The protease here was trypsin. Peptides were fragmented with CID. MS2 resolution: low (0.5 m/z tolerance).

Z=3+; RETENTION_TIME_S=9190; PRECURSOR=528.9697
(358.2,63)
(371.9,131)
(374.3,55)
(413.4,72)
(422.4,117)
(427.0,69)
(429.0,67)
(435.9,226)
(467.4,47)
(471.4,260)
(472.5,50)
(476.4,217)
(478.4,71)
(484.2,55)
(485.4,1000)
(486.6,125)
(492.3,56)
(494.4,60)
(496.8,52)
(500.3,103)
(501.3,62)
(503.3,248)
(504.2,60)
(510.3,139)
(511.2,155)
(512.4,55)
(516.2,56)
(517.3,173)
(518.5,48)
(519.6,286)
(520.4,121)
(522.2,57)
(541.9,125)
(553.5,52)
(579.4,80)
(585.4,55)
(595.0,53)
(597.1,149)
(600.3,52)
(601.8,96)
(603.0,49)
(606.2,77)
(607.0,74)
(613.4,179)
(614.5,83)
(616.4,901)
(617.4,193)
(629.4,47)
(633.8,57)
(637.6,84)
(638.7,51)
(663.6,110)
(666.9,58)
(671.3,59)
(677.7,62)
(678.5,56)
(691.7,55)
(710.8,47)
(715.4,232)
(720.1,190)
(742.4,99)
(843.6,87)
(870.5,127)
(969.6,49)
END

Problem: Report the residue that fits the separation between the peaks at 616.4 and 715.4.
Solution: The spacing comes out at 99.0. That corresponds to valine (V), residue mass 99.1.

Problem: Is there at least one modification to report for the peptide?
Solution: Modifications to report: none.

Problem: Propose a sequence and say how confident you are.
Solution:
#1 TREIIEQVLENIK	confident

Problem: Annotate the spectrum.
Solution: 374.3 y3 | 503.3 y4 | 616.4 y5 | 715.4 y6 | 358.2 y6++ | 843.6 y7 | 422.4 y7++ | 500.3 b4 | 613.4 b5 | 742.4 b6 | 371.9 b6++ | 870.5 b7 | 435.9 b7++ | 969.6 b8 | 485.4 b8++ | 541.9 b9++ | 663.6 b11++ | 720.1 b12++ | 476.4 b8-H2O++ | 504.2 y4 iso1 | 614.5 b5 iso1 | 617.4 y5 iso1